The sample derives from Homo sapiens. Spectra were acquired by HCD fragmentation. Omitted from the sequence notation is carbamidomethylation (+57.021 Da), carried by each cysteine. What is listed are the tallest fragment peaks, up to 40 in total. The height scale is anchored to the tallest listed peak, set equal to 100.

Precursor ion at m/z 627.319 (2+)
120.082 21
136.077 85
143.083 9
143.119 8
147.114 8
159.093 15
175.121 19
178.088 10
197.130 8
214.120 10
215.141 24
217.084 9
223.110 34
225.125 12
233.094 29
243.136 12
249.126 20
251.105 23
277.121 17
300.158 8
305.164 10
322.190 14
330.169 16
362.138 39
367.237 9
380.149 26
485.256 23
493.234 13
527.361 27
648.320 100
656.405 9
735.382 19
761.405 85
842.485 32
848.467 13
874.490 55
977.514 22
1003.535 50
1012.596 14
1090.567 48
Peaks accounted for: 120.08 -> Imm-F, 136.08 -> Imm-Y, 175.12 -> y1+, 215.14 -> int. EL-CO, 217.08 -> int. SE, 223.11 -> a2+, 225.13 -> int. EL-H2O, 233.09 -> b2-H2O+, 243.14 -> int. EL, 251.11 -> b2+, 305.16 -> y2-NH3+, 322.19 -> y2+, 330.17 -> int. SEL, 362.14 -> b3-H2O+, 380.15 -> b3+, 485.26 -> y3+, 493.23 -> b4+, 648.32 -> y4+, 761.41 -> y5+, 874.49 -> y6+, 1003.54 -> y7+, 1090.57 -> y8+
Likeliest peptide: YSELIYYFR
Est. probability: 99%
Mods: none | Calculated mass: 1252.6128 Da | Bond coverage: 8 of 8 | Species: Homo sapiens | Precursor neutral mass: 1252.623 Da